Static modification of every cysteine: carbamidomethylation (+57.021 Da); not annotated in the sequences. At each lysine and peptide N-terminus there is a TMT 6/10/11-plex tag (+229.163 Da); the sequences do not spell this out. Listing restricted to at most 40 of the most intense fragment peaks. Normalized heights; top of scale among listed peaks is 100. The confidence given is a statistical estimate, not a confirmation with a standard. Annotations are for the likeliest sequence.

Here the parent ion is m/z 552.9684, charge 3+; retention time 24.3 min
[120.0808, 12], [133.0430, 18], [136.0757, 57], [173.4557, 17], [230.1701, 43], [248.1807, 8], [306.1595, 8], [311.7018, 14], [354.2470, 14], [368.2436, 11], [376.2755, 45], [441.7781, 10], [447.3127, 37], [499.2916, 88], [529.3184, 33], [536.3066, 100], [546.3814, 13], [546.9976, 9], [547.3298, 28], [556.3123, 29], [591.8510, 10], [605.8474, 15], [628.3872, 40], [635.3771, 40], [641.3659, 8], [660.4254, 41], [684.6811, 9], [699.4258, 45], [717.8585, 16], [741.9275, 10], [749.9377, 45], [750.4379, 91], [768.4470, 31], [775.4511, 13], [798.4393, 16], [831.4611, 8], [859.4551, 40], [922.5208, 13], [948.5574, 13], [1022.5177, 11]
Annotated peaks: {"y1": 376.28, "y2": 536.31, "y3": 635.38, "y4": 798.44, "b3": 529.32, "b4": 628.39, "b5": 699.43, "b6": 859.46, "b7": 1022.52, "a6": 831.46, "imm C(cam)": 133.04, "imm Y": 136.08, "tag ion": 230.17}
Proposed peptide: AVEVACYVCK - 99%
Modified residues: only the fixed ones
Precursor mass error: +3.2 ppm
Matched intensity: 45%
Backbone bonds with an ion: 7 of 9
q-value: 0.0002
Organism: Homo sapiens
Order not shown by the fragments: A1-E3

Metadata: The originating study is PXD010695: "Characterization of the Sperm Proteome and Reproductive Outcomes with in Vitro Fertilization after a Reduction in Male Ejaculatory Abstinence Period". Species sampled: Homo sapiens. Digestion was done with trypsin. The measurements used Orbitrap Fusion as the mass spectrometer and HCD for fragmentation.